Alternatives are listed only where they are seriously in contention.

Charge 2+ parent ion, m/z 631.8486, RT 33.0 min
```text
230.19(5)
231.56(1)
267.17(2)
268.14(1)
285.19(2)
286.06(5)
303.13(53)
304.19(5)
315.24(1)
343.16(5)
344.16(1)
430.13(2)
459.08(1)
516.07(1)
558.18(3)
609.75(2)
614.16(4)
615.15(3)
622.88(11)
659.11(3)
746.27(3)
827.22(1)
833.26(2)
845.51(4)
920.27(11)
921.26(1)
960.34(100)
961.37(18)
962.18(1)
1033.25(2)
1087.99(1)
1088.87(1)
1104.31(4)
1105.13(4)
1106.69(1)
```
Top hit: [+229.1629]-ISGATSVDQR
Conf.: 99%
Modified residues: a TMT 6/10/11-plex tag on the N-terminus | Elemental formula: C49[13C]4H92N15[15N]O19 | Theoretical neutral mass: 1261.6829 Da | Error: -0.2 ppm | Bonds covered: 7 of 9 | Protein match: Nucleolar RNA helicase 2 (DDX21, Q9NR30) | Protein positions: 618-627 | Species: Homo sapiens
Assignments: b8 960.34, y2 303.13, b8 iso1 961.37, parent-H2O++ 622.88, y9 920.27, y2-NH3 286.06, b1 343.16, b7 845.51, b5 659.11, b6 746.27, b4 558.18, y8 833.26, b2 430.13, y9 iso1 921.26

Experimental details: The origin of the sample is Homo sapiens. enzyme=trypsin. Fragmentation was carried out by CID, with Orbitrap Fusion Lumos as the instrument. Fragments were measured at unit resolution, so match them within 0.5 m/z.